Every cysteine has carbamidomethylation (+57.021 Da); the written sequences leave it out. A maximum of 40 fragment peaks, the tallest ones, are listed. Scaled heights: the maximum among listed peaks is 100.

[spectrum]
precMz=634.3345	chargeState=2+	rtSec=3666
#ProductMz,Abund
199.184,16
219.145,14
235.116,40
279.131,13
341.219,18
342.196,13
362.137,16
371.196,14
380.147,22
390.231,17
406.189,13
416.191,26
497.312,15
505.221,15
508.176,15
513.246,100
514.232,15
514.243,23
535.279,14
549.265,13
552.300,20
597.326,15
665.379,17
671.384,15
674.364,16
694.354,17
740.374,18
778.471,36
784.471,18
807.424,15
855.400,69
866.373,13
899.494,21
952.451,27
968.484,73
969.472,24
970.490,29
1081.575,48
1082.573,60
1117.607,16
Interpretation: SVILDNLPHPY
Confidence: very strong, 99%
Modified residues: none
Theoretical neutral mass: 1266.6608 Da
Share of listed intensity explained: 41%
Specificity: one end was not made by the enzyme
Order not fixed by the main ion series: S1-V2, N6-L7, P10-Y11
Explained peaks:
513.246	y4
968.484	y8
855.400	y7
1082.573	y9 isotope
1081.575	y9
416.191	y3
740.374	y6
279.131	y2

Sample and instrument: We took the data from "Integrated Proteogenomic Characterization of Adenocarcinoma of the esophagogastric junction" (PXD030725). Derived from Homo sapiens. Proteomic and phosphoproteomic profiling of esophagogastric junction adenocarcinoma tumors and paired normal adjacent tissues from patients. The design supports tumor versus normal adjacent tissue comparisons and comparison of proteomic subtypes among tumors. Sample details: material: esophagogastric junction tissue. The protease used was trypsin. The peptides were measured on autoflex.